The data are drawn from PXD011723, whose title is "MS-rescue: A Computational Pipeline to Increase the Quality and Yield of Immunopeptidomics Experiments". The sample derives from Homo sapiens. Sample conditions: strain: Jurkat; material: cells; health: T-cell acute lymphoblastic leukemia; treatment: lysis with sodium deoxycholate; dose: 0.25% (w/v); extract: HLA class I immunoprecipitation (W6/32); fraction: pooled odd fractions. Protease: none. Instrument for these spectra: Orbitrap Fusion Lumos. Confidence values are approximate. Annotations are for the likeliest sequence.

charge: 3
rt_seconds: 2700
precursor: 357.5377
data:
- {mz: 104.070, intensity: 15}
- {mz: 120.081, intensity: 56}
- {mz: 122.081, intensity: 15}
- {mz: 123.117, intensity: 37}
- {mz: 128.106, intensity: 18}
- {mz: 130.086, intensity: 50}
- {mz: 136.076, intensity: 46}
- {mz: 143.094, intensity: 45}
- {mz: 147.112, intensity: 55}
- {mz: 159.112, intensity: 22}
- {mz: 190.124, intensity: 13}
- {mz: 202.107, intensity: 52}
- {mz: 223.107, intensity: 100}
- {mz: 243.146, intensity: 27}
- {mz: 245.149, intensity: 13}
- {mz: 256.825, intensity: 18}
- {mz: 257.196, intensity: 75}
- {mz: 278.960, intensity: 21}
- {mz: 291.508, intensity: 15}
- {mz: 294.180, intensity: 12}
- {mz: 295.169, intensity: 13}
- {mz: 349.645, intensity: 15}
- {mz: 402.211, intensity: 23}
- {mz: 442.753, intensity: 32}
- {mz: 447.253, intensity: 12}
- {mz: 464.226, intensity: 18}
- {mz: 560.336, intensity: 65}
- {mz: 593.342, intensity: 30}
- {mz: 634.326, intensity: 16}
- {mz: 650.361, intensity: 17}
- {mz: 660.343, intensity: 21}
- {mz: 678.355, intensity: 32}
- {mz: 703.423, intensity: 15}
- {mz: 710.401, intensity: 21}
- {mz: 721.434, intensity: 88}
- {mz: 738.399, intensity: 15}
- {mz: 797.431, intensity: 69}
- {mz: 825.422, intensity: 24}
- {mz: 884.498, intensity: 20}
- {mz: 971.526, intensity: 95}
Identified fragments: 971.53 is y(8) | 721.43 is y(6) | 120.08 is F immonium | 147.11 is y(1) | 130.09 is y(1)-NH3 | 136.08 is Y immonium | 442.75 is y(7)++ | 159.11 is a(2) | 884.50 is y(7) | 464.23 is int. SYGR | 703.42 is y(6)-H2O | 294.18 is y(2)
Call: VSYGRLTFK
Est. probability: 0.99
Mods: none | Formula: C50H79N13O13 | Calculated mass: 1069.5920 Da | Mass error: -0.7 ppm | Backbone bonds with an ion: 5 of 8 | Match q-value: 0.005